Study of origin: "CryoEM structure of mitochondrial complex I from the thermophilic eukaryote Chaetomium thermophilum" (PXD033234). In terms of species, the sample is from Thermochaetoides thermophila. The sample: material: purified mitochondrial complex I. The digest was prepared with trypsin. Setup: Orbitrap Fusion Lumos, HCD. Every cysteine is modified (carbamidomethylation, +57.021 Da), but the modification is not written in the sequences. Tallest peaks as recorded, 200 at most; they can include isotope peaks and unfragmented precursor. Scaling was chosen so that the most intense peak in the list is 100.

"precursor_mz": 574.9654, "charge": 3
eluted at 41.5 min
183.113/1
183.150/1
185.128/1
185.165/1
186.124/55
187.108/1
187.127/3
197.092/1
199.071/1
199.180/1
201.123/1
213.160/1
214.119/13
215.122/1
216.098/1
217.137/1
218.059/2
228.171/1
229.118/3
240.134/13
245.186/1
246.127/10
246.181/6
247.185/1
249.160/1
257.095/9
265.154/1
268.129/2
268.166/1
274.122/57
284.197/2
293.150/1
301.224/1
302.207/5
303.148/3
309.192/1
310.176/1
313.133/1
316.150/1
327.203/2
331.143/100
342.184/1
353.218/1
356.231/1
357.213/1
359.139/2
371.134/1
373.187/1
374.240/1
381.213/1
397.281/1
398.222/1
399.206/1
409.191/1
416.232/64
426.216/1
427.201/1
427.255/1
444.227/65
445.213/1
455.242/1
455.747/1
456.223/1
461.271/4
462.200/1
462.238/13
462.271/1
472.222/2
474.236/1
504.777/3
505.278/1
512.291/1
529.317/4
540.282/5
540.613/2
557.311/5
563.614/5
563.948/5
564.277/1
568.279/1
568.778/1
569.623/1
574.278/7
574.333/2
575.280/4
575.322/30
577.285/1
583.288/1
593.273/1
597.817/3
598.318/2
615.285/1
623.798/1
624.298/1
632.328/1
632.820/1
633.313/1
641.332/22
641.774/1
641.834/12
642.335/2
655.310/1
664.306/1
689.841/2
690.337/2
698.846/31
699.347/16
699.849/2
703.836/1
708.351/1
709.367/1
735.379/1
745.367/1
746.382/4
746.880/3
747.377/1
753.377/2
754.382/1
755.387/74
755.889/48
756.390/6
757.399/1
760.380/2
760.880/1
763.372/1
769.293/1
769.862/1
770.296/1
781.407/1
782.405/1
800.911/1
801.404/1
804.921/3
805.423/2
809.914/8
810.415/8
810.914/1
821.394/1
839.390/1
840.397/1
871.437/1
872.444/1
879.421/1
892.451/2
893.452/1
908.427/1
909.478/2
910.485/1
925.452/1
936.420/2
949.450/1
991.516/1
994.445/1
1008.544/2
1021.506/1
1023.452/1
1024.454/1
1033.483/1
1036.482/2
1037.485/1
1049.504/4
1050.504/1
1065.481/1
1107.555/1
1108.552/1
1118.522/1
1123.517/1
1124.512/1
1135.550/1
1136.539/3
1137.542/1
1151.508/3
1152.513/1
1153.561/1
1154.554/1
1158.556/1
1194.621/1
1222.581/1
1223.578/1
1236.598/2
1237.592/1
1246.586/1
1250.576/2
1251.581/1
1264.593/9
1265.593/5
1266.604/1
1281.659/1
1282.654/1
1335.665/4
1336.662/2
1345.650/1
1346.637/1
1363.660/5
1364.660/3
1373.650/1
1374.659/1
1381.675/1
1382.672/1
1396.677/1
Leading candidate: NVLDSWVRYESQVK 0.99
Modifications: none
Bond coverage: 11 of 13
Protein: ATP synthase subunit 4 (CTHT_0003360, G0RZL3)
Organism: Chaetomium thermophilum
Precursor neutral mass: 1721.874 Da
Assigned peaks:
186.124,a2
187.127,a2 isotope
197.092,b2-NH3
214.119,b2
215.122,b2 isotope
228.171,y2-H2O
246.181,y2
247.185,y2 isotope
309.192,b3-H2O
310.176,b3-NH3
316.150,internal LDS
327.203,b3
356.231,y3-H2O
357.213,y3-NH3
373.187,internal SWV
374.240,y3
455.242,y7²⁺
455.747,y7²⁺ isotope
461.271,y4
462.271,y4 isotope
504.777,y8²⁺
505.278,y8²⁺ isotope
597.817,y9²⁺
598.318,y9²⁺ isotope
632.328,y10-H2O²⁺
632.820,y10-NH3²⁺
641.332,y10²⁺
641.834,y10²⁺ isotope
642.335,y10²⁺ 2nd isotope
689.841,y11-H2O²⁺
690.337,y11-NH3²⁺
698.846,y11²⁺
699.347,y11²⁺ isotope
699.849,y11²⁺ 2nd isotope
746.382,y12-H2O²⁺
746.880,y12-H2O²⁺ isotope
747.377,y12-H2O²⁺ 2nd isotope
753.377,y6
754.382,y6 isotope
755.387,y12²⁺
755.889,y12²⁺ isotope
756.390,y12²⁺ 2nd isotope
804.921,y13²⁺
805.423,y13²⁺ isotope
892.451,y7-NH3
893.452,y7-NH3 isotope
909.478,y7
910.485,y7 isotope
991.516,y8-NH3
1008.544,y8
1194.621,y9
1281.659,y10
1282.654,y10 isotope
1396.677,y11
Looks chimeric with: ALVEMLADEMGDKTAK/3 at m/z 574.62, with b2 185.128, b3 284.197, y8 879.421, y9 994.445, y10 1065.481